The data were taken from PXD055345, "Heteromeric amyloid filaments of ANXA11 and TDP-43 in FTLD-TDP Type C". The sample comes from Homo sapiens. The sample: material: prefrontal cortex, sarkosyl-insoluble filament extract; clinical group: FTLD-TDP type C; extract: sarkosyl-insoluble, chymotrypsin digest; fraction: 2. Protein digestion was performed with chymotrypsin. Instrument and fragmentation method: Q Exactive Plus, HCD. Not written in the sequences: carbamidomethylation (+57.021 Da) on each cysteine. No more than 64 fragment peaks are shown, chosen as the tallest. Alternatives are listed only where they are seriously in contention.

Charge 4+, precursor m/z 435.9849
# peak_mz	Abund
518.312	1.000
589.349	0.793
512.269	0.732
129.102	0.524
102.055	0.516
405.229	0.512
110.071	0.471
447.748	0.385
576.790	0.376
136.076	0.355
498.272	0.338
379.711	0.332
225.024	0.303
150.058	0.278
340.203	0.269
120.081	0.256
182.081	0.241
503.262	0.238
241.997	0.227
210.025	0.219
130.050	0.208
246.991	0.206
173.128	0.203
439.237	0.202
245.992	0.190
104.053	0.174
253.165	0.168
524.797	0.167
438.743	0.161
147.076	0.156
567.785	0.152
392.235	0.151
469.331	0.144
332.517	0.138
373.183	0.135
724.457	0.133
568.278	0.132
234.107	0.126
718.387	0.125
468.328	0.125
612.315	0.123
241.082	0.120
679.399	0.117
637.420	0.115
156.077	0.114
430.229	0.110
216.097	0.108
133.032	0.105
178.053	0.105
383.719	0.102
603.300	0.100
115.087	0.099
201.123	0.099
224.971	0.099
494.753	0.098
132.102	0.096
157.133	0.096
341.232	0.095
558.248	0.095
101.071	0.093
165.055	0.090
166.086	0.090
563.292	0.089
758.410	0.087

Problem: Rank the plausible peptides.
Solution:
#1 SGRKIHSQEEALRVM - firm

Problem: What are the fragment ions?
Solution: immonium Q = 101.071; immonium E = 102.055; immonium M = 104.053; immonium H = 110.071; y1 = 150.058; internal-SQ = 216.097; b6++ = 340.203; b7++ = 383.719; y3 = 405.229; b8-H2O++ = 438.743; b8-NH3++ = 439.237; b8++ = 447.748; b13+++ = 498.272; b9-H2O++ = 503.262; b9++ = 512.269; y4 = 518.312; b10-H2O++ = 567.785; b10-NH3++ = 568.278; b10++ = 576.790; y5 = 589.349; b11-H2O++ = 603.300; b11++ = 612.315; b6 = 679.399; y6 = 718.387

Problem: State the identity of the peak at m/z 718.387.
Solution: The m/z 718.387 peak is y6, meaning the last 6 residues (EALRVM), charge 1+.

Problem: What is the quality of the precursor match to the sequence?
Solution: The error is +0.2 ppm, given a calculated m/z of 435.9848.

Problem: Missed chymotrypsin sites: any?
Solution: 1 missed: after L12.

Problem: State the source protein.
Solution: Pyridoxal kinase (PDXK, O00764), residues 158 to 172.